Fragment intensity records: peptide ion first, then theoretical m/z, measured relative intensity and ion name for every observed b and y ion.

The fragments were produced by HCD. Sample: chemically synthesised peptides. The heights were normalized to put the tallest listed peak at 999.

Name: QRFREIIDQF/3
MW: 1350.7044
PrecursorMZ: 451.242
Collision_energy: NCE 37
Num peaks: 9
166.0863 440 y1
285.1670 30 b2
294.6719 100 b4++
359.1932 729 b5++
415.7352 420 b6++
472.2773 180 b7++
529.7907 999 b8++
593.8200 60 b9++
830.4631 30 b6

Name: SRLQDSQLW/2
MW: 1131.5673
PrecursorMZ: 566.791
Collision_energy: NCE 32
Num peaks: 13
205.0972 759 y1
244.1404 40 b2
300.6586 30 b5++
318.1812 240 y2
344.1747 70 b6++
357.2245 30 b3
408.2039 20 b7++
464.7460 40 b8++
485.2831 130 b4
600.3100 270 b5
687.3420 160 b6
815.4006 999 b7
928.4847 629 b8

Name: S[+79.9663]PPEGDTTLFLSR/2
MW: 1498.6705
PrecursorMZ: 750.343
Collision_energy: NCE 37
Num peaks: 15
175.1190 160 y1
262.1510 100 y2
362.1112 10 b3
375.2350 90 y3
505.2693 30 y9++
522.3035 150 y4
618.3170 190 y11++
635.3875 110 y5
666.8433 280 y12++
736.4352 130 y6
837.4828 470 y7
952.5098 150 y8
1009.5313 639 y9
1138.5739 939 y10
1235.6266 999 y11

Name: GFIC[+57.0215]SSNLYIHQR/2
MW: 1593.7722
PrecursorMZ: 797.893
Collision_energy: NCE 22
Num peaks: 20
175.1190 140 y1
303.1775 410 y2
318.1812 140 b3
440.2365 999 y3
478.2119 170 b4
553.3205 440 y4
565.2439 80 b5
639.3064 889 y10++
695.8484 789 y11++
716.3839 619 y5
769.3826 110 y12++
829.4679 110 y6
879.4029 120 b8
943.5108 130 y7
1030.5428 300 y8
1117.5748 440 y9
1155.5503 90 b10
1277.6056 370 y10
1292.6093 240 b11
1420.6678 110 b12

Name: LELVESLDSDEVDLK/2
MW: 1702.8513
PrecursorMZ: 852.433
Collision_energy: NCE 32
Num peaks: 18
147.1128 50 y1
243.1339 999 b2
260.1969 100 y2
356.2180 509 b3
375.2238 130 y3
455.2864 60 b4
474.2922 80 y4
584.3290 20 b5
603.3348 80 y5
671.3610 10 b6
718.3618 40 y6
805.3938 150 y7
920.4207 230 y8
1033.5048 140 y9
1120.5369 320 y10
1249.5795 400 y11
1348.6478 170 y12
1461.7319 70 y13